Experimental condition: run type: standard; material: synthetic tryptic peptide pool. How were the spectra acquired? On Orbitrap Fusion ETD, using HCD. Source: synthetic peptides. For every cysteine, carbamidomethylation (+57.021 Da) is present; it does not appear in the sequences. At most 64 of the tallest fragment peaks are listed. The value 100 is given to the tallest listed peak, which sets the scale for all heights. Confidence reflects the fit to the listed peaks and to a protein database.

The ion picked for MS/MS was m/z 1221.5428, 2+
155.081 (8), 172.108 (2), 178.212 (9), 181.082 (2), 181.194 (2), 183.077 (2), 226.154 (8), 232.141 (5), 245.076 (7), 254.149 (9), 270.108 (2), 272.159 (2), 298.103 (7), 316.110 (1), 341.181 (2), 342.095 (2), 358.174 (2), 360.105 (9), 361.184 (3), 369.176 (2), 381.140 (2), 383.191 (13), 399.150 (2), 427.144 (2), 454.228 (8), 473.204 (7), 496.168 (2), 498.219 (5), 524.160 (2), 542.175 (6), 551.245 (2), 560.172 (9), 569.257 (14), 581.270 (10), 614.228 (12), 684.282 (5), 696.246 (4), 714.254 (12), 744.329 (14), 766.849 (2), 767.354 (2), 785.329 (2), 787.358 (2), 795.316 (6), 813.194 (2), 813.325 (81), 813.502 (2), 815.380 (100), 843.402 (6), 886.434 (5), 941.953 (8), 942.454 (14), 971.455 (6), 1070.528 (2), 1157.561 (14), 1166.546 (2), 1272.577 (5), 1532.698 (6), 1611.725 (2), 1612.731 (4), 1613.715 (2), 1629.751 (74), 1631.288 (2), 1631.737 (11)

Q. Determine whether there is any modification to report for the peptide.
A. The answer is no.

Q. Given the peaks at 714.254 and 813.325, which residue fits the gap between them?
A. The gap amounts to 99.071; the matching residue is valine (V) at residue mass 99.068.

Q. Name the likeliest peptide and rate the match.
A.
  EADEDPGVPPYDSVQVYGYEGR [firm, 99%]

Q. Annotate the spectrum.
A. 155.081 = internal PG, 183.077 = b2-18, 232.141 = y2, 245.076 = internal DE, 254.149 = internal PGV, 270.108 = internal DPG, 298.103 = b3-18, 316.110 = b3, 342.095 = internal DED-18, 358.174 = internal PPY, 360.105 = internal DED, 361.184 = y3, 369.176 = internal DPGV, 399.150 = internal EDPG, 427.144 = b4-18, 473.204 = internal PPYD, 542.175 = b5-18, 560.172 = b5, 581.270 = y5, 696.246 = b7-18, 714.254 = b7, 744.329 = y6, 766.849 = y13^2, 767.354 = y13^2 13C, 785.329 = a8, 795.316 = b8-18, 813.325 = b8, 815.380 = y14^2, 843.402 = y7, 941.953 = y17^2, 942.454 = y17^2 13C, 971.455 = y8, 1070.528 = y9, 1157.561 = y10, 1272.577 = y11, 1532.698 = y13, 1611.725 = y14-18, 1612.731 = y14-17, 1613.715 = y14-17 13C, 1629.751 = y14